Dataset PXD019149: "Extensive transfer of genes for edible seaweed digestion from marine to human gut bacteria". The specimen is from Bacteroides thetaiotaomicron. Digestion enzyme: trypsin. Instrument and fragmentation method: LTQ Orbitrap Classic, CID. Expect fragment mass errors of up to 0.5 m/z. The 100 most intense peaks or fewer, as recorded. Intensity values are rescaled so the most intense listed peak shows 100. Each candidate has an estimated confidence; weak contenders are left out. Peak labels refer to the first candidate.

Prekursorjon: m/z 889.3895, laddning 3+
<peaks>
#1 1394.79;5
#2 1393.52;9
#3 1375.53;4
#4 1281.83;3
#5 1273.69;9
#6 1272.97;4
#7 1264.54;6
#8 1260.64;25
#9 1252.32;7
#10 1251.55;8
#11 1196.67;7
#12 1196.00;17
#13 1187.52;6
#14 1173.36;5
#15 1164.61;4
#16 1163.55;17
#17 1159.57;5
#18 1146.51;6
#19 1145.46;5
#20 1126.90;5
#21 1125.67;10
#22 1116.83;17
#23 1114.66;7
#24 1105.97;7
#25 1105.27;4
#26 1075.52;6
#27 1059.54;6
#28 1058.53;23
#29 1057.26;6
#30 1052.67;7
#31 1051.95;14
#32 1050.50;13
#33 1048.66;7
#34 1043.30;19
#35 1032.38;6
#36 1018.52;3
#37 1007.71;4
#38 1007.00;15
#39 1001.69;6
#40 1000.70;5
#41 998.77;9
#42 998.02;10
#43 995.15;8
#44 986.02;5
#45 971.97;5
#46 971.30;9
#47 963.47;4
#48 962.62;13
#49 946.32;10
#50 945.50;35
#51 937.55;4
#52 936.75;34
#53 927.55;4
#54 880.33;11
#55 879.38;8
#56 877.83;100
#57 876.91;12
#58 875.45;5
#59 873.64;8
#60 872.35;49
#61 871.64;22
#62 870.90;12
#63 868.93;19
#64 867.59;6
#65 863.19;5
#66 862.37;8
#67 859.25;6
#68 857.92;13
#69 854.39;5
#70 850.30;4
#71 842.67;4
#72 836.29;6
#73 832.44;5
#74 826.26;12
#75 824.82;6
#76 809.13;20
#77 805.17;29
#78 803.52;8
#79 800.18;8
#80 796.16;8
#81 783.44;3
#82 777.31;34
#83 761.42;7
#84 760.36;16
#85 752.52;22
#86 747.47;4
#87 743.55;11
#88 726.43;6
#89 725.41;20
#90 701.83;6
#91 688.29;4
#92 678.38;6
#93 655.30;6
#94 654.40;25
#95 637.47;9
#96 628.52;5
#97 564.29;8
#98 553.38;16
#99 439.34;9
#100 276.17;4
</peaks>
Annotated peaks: 439.34 y3 +YEK, 553.38 y4 +N, 654.40 y5 +T, 725.41 y6 +A, 872.35 y7 +F, 1058.53 y9 +GE, 1159.57 y10 +T, 1273.69 y11 +N, 637.47 y11++, 701.83 y12++ +E, 752.52 y13++ +T, 809.13 y14++ +L, 945.50 y17++ +DGT, 995.15 y18++ +V, 1051.95 y19++ +N, 1125.67 y20++ +M[+15.9949], 564.29 b5, 678.38 b6 +N, 777.31 b7 +V, 1050.50 b10 +DGT, 1163.55 b11 +L, 1264.54 b12 +T, 1393.52 b13 +E, 805.17 b15++ +NT, 1007.00 b19++, 1114.66 b21++ +TN, 1196.00 b22++ +Y, 1260.64 b23++ +E, 743.55 y13-H2O++, 936.75 y17-H2O++, 760.36 b7-NH3, 1146.51 b11-NH3, 962.62 b18-H2O++, 998.02 b19-H2O++, 1251.55 b23-H2O++, 655.30 y5 isotope, 726.43 y6 isotope, 761.42 b7-NH3 isotope, 1059.54 y9 isotope, 1164.61 b11 isotope
Suggested sequence: GDMLM[+15.9949]NVDGTLTENTGEFATNYEK, probability 70%; or GDM[+15.9949]LMNVDGTLTENTGEFATNYEK, probability 30%
The fragments leave the site open.
Species: Bacteroides thetaiotaomicron; Measured neutral mass: 2665.147 Da